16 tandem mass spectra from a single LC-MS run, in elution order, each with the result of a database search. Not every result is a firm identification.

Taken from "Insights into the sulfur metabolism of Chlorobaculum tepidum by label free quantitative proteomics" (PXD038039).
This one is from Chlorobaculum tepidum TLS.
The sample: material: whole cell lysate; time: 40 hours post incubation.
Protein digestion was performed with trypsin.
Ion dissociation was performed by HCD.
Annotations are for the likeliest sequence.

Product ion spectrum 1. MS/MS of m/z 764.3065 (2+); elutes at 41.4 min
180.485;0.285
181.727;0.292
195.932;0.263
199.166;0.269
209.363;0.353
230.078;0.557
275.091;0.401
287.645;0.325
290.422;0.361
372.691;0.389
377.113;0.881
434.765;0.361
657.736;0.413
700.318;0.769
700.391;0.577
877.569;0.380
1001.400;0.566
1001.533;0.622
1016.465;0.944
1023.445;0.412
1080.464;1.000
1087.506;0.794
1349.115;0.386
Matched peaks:
1023.45 y8
1080.46 y9
230.08 b2
377.11 b3
1016.47 y9-CH4SO
1087.51 y10-CH4SO
Peptide: DNM[Oxidation]AGSEEEM[Oxidation]VQR
Probability correct: 90%
Alternative assignments: none in contention
Elemental formula: C57H94N18O27S2
Intensity explained: 40%
Observed mass: 1526.598 Da

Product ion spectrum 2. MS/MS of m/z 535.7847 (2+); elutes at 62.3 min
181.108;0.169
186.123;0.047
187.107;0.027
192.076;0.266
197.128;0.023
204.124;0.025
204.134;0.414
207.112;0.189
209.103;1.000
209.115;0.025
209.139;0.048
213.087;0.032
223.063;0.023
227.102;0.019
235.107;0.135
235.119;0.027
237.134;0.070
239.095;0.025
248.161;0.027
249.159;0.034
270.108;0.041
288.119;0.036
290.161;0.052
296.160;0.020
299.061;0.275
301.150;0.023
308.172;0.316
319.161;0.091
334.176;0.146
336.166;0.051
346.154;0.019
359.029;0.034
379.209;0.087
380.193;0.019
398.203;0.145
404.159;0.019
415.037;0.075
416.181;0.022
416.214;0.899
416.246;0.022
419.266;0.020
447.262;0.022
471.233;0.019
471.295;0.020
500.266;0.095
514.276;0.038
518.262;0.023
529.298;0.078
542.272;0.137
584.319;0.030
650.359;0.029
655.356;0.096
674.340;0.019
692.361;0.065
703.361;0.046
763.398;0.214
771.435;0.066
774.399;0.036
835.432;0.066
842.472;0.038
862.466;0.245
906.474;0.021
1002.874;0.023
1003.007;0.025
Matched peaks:
204.13 y2
319.16 y3
416.21 y4
529.30 y5
692.36 y6
763.40 y7
862.47 y8
500.27 y9²⁺
209.10 b2
308.17 b3
379.21 b4
542.27 b5
655.36 b6
186.12 y2-H2O
187.11 y2-NH3
301.15 y3-H2O
398.20 y4-H2O
290.16 b3-H2O
181.11 a2
514.28 a5
207.11 internal-AY-CO
209.14 internal-HV-CO
213.09 internal-PD
235.11 internal-AY
237.13 internal-HV
270.11 internal-PDG
334.18 internal-VAY
447.26 internal-VAYI
471.23 internal-HVAY
Peptide: AHVAYIPDGK
Probability correct: 99%
Alternative assignments: none in contention
Elemental formula: C49H75N13O14
Intensity explained: 76%
Observed mass: 1069.555 Da

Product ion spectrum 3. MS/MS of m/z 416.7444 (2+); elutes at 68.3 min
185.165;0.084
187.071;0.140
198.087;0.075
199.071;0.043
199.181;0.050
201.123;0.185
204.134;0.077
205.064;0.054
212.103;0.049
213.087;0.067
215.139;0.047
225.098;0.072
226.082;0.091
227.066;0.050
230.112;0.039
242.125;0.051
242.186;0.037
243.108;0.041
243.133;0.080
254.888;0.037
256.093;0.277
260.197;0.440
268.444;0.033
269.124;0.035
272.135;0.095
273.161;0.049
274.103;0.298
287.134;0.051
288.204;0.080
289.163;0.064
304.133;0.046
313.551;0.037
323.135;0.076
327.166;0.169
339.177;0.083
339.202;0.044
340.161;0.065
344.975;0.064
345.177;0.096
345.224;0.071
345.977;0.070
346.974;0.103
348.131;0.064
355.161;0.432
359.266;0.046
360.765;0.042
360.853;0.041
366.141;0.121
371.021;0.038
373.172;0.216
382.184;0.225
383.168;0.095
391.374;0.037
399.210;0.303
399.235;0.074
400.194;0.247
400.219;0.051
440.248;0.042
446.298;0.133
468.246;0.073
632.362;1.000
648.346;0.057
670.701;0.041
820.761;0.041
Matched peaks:
260.20 y2
359.27 y3
446.30 y4
632.36 y6
201.12 b2
242.19 y2-H2O
215.14 y4-NH3²⁺
256.09 internal-GES-H2O
274.10 internal-GES
373.17 internal-GESV
Peptide: SLGESVIK
Probability correct: 90%
Alternative assignments: none in contention
Elemental formula: C36H65N9O13
Intensity explained: 38%
Observed mass: 831.474 Da

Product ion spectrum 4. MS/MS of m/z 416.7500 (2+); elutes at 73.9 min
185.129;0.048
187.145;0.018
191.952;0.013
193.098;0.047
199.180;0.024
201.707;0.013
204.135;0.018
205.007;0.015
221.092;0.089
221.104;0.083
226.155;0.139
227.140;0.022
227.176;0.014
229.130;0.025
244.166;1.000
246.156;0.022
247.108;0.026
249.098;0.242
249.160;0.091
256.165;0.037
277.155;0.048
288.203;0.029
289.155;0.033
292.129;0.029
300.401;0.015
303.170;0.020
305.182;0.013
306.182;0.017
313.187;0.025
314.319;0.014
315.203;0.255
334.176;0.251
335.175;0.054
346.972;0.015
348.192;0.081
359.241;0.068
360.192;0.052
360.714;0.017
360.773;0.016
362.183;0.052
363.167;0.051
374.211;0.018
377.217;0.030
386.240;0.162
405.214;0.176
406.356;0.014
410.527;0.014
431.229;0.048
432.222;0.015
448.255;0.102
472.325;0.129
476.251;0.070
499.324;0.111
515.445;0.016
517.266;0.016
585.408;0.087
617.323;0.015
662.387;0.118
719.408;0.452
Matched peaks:
244.17 y2
315.20 y3
386.24 y4
499.32 y5
662.39 y6
719.41 y7
334.18 b3
226.16 y2-H2O
227.14 y2-NH3
306.18 a3
185.13 internal-LA
193.10 internal-GY-CO
221.09 internal-GY
249.16 internal-YL-CO
256.17 internal-LAA
277.16 internal-YL
348.19 internal-YLA
405.21 internal-GYLA
Peptide: IGYLAAPK
Probability correct: 99%
Alternative assignments: none in contention
Elemental formula: C40H65N9O10
Intensity explained: 66%
Observed mass: 831.485 Da

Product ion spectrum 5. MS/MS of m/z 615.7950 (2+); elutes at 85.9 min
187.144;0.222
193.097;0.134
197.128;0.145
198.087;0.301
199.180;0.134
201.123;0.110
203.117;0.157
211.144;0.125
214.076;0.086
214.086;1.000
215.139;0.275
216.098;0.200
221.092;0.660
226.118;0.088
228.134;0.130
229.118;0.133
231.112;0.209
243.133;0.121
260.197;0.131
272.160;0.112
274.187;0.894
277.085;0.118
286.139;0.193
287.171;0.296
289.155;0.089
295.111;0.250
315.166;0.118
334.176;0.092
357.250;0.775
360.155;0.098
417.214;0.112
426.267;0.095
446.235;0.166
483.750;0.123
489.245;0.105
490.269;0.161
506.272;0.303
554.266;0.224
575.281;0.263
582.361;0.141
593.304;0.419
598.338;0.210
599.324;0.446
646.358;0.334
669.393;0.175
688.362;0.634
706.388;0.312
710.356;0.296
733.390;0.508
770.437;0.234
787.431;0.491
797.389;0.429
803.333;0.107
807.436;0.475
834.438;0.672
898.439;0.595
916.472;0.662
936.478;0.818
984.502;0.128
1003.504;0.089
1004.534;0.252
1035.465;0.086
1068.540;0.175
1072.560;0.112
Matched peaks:
506.27 y4
593.30 y5
706.39 y6
807.44 y7
936.48 y8
295.11 b2
489.25 y4-NH3
231.11 b2-CH4SO
360.16 b3-CH4SO
Peptide: FM[Oxidation]ETLSPYAR
Probability correct: 99%
Alternative assignments: none in contention
Elemental formula: C55H83N13O17S
Intensity explained: 17%
Observed mass: 1229.575 Da
Probably mixed in: ASGVEVIEGDVR [z=2] - b3 216.10, y2 274.19, b4 315.17, y4 446.24, y5 575.28, y6 688.36, y7 787.43, y8 916.47, y10 1072.56

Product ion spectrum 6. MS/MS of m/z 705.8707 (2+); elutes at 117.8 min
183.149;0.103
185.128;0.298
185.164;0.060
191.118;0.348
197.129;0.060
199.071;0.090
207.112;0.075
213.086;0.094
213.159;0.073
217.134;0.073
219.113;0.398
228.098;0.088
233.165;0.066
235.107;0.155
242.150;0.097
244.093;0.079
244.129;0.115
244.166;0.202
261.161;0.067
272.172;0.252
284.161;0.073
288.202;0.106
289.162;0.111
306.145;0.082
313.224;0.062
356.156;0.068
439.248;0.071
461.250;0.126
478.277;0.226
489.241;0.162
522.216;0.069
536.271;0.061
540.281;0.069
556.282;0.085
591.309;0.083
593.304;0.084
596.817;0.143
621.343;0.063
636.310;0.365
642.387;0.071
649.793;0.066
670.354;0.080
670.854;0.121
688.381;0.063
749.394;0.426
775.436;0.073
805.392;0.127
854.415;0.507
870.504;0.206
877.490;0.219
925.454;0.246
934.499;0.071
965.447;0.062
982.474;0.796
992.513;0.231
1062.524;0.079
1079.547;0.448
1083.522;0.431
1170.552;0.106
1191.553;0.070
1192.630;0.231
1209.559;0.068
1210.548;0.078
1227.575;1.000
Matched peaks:
289.16 y3
489.24 y5
636.31 y6
749.39 y7
877.49 y8
439.25 y8²⁺
992.51 y9
1079.55 y10
540.28 y10²⁺
1192.63 y11
596.82 y11²⁺
670.35 y12²⁺
219.11 b2
775.44 b7
1062.52 y10-NH3
191.12 a2
244.09 internal-EGG
670.85 y12²⁺+i
Peptide: AFISDKLFAEGGR
Probability correct: 99%
Alternative assignments: none in contention
Elemental formula: C64H99N17O19
Intensity explained: 34%
Observed mass: 1409.727 Da

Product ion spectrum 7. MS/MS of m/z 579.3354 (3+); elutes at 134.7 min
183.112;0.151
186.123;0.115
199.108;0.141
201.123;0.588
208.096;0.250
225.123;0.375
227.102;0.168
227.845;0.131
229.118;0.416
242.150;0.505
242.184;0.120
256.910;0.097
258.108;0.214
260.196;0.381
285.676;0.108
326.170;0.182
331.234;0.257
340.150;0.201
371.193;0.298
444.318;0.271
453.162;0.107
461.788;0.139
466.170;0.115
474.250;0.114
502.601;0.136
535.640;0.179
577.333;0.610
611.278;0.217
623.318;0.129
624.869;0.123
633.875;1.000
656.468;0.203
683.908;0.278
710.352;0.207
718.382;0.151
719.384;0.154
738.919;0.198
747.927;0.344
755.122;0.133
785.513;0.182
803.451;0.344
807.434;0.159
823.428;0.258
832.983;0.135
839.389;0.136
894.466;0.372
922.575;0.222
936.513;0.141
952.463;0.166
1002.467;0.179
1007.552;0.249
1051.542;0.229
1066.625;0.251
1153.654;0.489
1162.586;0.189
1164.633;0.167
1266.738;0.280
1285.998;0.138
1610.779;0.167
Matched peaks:
260.20 y2
331.23 y3
444.32 y4
656.47 y6
785.51 y7
922.58 y8
461.79 y8²⁺
1066.63 y10
1153.65 y11
577.33 y11²⁺
1266.74 y12
633.88 y12²⁺
747.93 y14²⁺
242.15 b2
371.19 b3
242.18 y2-H2O
624.87 y12-H2O²⁺
803.45 y15-NH3²⁺
225.12 b2-NH3
183.11 internal-LS-H2O
201.12 internal-LS
229.12 internal-EV
258.11 internal-QE
Peptide: IQEVLSGSHELVLALK
Probability correct: 99%
Alternative assignments: none in contention
Elemental formula: C78H134N20O24
Intensity explained: 56%
Observed mass: 1734.984 Da

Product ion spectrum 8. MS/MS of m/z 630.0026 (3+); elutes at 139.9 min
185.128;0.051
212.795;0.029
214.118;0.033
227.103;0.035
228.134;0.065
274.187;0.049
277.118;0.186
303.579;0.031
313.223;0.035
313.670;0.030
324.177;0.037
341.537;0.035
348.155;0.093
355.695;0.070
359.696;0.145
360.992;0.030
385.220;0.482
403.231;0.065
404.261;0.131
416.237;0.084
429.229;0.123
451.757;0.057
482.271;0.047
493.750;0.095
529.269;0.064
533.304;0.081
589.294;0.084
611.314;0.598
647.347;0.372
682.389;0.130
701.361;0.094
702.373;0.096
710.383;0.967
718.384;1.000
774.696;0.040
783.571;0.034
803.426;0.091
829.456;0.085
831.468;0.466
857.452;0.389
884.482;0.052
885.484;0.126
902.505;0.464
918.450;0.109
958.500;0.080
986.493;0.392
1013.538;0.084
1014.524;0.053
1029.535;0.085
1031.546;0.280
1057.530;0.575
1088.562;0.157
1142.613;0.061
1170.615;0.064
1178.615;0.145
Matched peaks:
404.26 y3
533.30 y4
647.35 y5
324.18 y5²⁺
718.38 y6
359.70 y6²⁺
831.47 y7
416.24 y7²⁺
902.51 y8
451.76 y8²⁺
1031.55 y9
1178.62 y10
385.22 b3
482.27 b4
611.31 b5
710.38 b6
355.70 b6²⁺
857.45 b7
429.23 b7²⁺
986.49 b8
493.75 b8²⁺
1057.53 b9
529.27 b9²⁺
1170.62 b10
701.36 y6-NH3
885.48 y8-NH3
1013.54 y9-H2O
1014.52 y9-NH3
682.39 a6
829.46 a7
958.50 a8
1029.54 a9
1142.61 a10
185.13 internal-AI
227.10 internal-PE
277.12 internal-FE
348.16 internal-FEA
Peptide: RLDPEVFEAIANETKR
Probability correct: 99%
Alternative assignments: none in contention
Elemental formula: C82H134N24O27
Intensity explained: 89%
Observed mass: 1886.986 Da

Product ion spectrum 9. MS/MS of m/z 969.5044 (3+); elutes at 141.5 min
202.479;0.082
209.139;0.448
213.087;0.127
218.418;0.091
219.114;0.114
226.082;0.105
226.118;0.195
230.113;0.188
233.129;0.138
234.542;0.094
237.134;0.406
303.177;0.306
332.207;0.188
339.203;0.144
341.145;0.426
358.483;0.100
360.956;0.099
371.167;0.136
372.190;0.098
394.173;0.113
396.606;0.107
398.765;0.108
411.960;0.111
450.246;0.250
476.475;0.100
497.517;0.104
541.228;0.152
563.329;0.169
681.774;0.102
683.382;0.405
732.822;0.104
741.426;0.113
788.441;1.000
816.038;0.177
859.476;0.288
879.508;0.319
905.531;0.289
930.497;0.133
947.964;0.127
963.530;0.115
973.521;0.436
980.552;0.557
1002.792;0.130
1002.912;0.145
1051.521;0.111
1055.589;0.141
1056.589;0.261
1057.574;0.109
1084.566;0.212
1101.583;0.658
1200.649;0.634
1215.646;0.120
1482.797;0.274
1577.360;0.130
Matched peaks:
303.18 y3
450.25 y4
563.33 y5
788.44 y7
859.48 y8
973.52 y9
1101.58 y10
1200.65 y11
683.38 b7
879.51 b9
980.55 b10
963.53 b10-NH3
1051.52 b21-NH3²⁺
213.09 internal-PD
219.11 internal-FA
226.12 internal-PQ
339.20 internal-PQL
341.15 internal-PDQ
371.17 internal-AGNQ
541.23 internal-PDQAE
Peptide: KLAGNQAPVTPDQAESVVQNAPQLFAGR
Probability correct: 90%
Alternative assignments: none in contention
Elemental formula: C126H204N38O41
Intensity explained: 55%
Observed mass: 2905.491 Da

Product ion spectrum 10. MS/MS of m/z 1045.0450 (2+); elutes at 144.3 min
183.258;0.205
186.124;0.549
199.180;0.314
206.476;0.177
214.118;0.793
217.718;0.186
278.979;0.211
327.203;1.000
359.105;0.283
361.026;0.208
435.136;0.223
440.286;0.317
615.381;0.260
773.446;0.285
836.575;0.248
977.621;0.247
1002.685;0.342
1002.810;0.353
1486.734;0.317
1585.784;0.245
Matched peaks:
615.38 y6
773.45 y8
214.12 b2
327.20 b3
440.29 b4
1486.73 y15-CH4SO
186.12 a2
Peptide: NVLLVDDM[Oxidation]IDTAGTIVNAAK
Probability correct: 90%
Alternative assignments: none in contention
Elemental formula: C89H153N23O32S
Intensity explained: 52%
Observed mass: 2088.075 Da

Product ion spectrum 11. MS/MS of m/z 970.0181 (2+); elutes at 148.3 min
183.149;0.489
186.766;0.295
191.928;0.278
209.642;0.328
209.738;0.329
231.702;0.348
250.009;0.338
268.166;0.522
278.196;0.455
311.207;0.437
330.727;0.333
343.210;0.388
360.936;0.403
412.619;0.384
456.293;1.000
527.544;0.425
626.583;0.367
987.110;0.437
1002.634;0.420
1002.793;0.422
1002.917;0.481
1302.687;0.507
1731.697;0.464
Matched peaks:
343.21 y3
456.29 y4
1302.69 y12
268.17 b3
Peptide: GPIAAVQTGDMITIDIPAR
Probability correct: 60%
Alternative assignments: none in contention
Observed mass: 1938.022 Da

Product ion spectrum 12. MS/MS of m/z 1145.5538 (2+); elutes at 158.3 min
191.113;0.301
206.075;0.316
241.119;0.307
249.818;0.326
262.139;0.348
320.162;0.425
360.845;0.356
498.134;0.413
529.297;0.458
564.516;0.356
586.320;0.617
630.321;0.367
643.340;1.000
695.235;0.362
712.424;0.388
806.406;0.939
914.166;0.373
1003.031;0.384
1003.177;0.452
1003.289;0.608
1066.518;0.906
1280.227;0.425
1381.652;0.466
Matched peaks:
262.14 y2
529.30 y5
586.32 y6
643.34 y7
806.41 y8
1066.52 y10
320.16 b3
Peptide: VGYLSFLESNNPYYGGPGIDK
Probability correct: 90%
Alternative assignments: none in contention
Elemental formula: C106H152N24O33
Intensity explained: 43%
Observed mass: 2289.093 Da

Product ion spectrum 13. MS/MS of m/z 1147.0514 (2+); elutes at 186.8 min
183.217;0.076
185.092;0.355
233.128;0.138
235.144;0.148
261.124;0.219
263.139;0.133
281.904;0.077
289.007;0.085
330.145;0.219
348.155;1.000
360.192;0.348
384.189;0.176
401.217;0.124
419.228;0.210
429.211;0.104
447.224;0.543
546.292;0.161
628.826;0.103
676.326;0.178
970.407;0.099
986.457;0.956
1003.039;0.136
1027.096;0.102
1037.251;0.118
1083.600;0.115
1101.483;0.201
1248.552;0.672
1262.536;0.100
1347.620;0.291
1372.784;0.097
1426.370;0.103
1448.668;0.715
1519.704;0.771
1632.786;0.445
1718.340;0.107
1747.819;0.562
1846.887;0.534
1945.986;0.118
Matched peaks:
401.22 y3
676.33 y6
986.46 y8
1101.48 y9
1248.55 y10
1347.62 y11
1448.67 y12
1519.70 y13
1632.79 y14
1747.82 y15
1846.89 y16
185.09 b2
348.16 b3
447.22 b4
546.29 b5
384.19 y3-NH3
330.15 b3-H2O
429.21 b4-H2O
419.23 a4
233.13 internal-PY-CO
235.14 internal-YV-CO
261.12 internal-PY
263.14 internal-YV
360.19 internal-PYV
Peptide: SPYVVDLATVFDYFSTSPER
Probability correct: 99%
Alternative assignments: none in contention
Elemental formula: C106H153N23O34
Intensity explained: 87%
Observed mass: 2292.088 Da

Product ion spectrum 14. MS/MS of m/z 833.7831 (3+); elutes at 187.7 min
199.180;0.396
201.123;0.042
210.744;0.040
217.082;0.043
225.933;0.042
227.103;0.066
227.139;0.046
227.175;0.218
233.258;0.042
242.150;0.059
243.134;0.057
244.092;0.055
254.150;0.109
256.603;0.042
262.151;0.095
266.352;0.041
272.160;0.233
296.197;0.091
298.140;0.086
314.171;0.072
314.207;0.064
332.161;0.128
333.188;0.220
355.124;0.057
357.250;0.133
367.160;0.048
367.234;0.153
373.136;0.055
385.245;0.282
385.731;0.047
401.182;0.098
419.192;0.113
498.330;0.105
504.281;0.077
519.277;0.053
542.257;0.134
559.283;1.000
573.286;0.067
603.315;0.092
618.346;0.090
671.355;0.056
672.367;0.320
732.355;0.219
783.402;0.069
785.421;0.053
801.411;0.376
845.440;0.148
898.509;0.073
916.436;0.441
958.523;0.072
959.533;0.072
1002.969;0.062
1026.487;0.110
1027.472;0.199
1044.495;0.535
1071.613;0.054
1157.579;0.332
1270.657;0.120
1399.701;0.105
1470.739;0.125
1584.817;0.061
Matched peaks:
262.15 y2
333.19 y3
559.28 y5
672.37 y6
801.41 y7
916.44 y8
1044.50 y9
1157.58 y10
1270.66 y11
1399.70 y12
1470.74 y13
227.18 b2
314.21 b3
385.25 b4
498.33 b5
542.26 y5-NH3
783.40 y7-H2O
1026.49 y9-H2O
1027.47 y9-NH3
296.20 b3-H2O
367.23 b4-H2O
898.51 b9-H2O
199.18 a2
357.25 a4
201.12 internal-IS
227.10 internal-PE
242.15 internal-LQ
243.13 internal-EL
244.09 internal-QD
254.15 internal-ISA-H2O
272.16 internal-ISA
298.14 internal-PEA
314.17 internal-LAE
332.16 internal-PAY
355.12 internal-QDE-H2O
373.14 internal-QDE
419.19 internal-PAYS
603.32 internal-PAYSLA
Peptide: IISALPAYSLAELLQDELPEASR
Probability correct: 99%
Alternative assignments: none in contention
Elemental formula: C112H183N27O37
Intensity explained: 81%
Observed mass: 2498.327 Da

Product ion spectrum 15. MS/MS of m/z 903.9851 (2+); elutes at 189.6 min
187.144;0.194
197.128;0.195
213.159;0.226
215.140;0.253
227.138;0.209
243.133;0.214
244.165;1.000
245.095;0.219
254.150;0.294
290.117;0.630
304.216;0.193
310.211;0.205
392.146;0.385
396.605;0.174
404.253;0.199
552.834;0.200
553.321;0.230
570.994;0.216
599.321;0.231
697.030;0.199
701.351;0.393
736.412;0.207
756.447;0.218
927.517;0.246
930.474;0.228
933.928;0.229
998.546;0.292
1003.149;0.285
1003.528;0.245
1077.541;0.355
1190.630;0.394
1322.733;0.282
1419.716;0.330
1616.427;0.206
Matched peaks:
244.17 y2
930.47 y8
1077.54 y9
1190.63 y10
290.12 b3
227.14 y2-NH3
599.32 b6-H2O
392.15 internal-FDE
Peptide: TGMITLLFDEITIDPK
Probability correct: 90%
Alternative assignments: none in contention
Elemental formula: C82H135N17O26S
Intensity explained: 36%
Observed mass: 1805.956 Da

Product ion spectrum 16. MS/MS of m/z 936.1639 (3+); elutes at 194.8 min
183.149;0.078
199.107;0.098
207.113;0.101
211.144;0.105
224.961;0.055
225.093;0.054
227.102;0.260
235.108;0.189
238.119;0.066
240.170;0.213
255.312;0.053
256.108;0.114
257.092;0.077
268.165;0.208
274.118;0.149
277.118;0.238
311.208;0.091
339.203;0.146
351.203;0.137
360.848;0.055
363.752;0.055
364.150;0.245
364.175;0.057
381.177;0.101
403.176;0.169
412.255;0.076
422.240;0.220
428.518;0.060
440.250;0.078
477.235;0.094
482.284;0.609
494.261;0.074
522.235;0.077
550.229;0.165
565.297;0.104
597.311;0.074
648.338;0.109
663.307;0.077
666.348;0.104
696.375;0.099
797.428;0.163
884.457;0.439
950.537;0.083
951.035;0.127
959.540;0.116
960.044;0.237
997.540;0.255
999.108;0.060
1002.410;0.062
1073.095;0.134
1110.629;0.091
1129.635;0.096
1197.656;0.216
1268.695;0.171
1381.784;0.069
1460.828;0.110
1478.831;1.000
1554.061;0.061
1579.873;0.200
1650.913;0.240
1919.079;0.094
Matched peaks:
482.28 y4
597.31 y5
696.38 y6
797.43 y7
884.46 y8
997.54 y9
1110.63 y10
1197.66 y11
1268.70 y12
1381.78 y13
1478.83 y14
1579.87 y15
1650.91 y16
959.54 y19²⁺
274.12 b2
550.23 b4
663.31 b5
1460.83 y14-H2O
950.54 y19-H2O²⁺
951.04 y19-NH3²⁺
256.11 b2-H2O
403.18 b3-H2O
522.24 a4
183.15 internal-LP-CO
199.11 internal-TP
207.11 internal-SF-CO
211.14 internal-LP
227.10 internal-PE
235.11 internal-SF
268.17 internal-PGI
277.12 internal-FE
339.20 internal-PGIA
364.15 internal-SFE
381.18 internal-PEPG
440.25 internal-PGIAT
477.24 internal-SFEL
494.26 internal-PEPGI
565.30 internal-PEPGIA
960.04 y19²⁺+i
Peptide: WSFELPEPGIATPLASLLSTVDHAVR
Probability correct: 99%
Alternative assignments: none in contention
Elemental formula: C129H200N32O38
Intensity explained: 78%
Observed mass: 2805.470 Da